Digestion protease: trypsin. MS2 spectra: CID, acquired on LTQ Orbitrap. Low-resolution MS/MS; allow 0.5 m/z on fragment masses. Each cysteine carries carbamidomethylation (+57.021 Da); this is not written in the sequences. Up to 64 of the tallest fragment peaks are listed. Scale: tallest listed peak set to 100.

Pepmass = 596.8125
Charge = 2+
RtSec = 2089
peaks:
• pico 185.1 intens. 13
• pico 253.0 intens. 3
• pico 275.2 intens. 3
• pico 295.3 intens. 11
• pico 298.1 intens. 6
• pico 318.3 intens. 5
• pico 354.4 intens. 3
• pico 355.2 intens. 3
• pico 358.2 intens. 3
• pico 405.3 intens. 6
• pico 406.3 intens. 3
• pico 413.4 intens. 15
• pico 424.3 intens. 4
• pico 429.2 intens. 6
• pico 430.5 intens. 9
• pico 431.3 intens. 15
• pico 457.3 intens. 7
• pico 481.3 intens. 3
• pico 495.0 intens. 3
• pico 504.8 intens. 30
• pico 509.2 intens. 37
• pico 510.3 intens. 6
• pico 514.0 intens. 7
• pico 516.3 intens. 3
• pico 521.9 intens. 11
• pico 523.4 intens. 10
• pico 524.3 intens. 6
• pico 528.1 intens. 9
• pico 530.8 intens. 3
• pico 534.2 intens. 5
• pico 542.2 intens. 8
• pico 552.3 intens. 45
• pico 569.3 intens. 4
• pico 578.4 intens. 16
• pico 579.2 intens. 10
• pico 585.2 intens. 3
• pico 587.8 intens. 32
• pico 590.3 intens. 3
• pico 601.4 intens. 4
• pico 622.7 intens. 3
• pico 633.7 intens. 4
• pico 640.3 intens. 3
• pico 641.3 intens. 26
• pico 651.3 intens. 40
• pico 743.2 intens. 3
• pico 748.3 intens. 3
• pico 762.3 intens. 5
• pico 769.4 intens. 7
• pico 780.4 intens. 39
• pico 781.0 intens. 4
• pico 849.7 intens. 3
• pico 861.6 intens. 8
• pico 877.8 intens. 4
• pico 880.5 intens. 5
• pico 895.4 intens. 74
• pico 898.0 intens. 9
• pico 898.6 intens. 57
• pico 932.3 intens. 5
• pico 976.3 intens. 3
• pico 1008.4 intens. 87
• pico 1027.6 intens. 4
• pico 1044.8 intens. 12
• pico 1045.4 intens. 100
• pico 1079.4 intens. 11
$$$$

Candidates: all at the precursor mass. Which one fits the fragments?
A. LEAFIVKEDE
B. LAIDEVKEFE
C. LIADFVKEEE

Candidate B, LAIDEVKEFE. The counts of b and y ions that match are 3 for A, 18 for B and 10 for C.

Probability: 0.99
Fragment annotation: [(1045.4, "b9"), (1008.4, "y8"), (895.4, "y7"), (898.6, "b8"), (552.3, "y4"), (651.3, "y5"), (780.4, "y6"), (587.8, "prec-H2O²⁺"), (504.8, "y8²⁺"), (641.3, "b6"), (413.4, "b4"), (185.1, "b2"), (1079.4, "y9"), (295.3, "y2"), (523.4, "b9²⁺"), (542.2, "b5"), (769.4, "b7"), (298.1, "b3"), (534.2, "y4-H2O"), (880.5, "b8-H2O"), (762.3, "y6-H2O"), (424.3, "y3"), (1027.6, "b9-H2O")]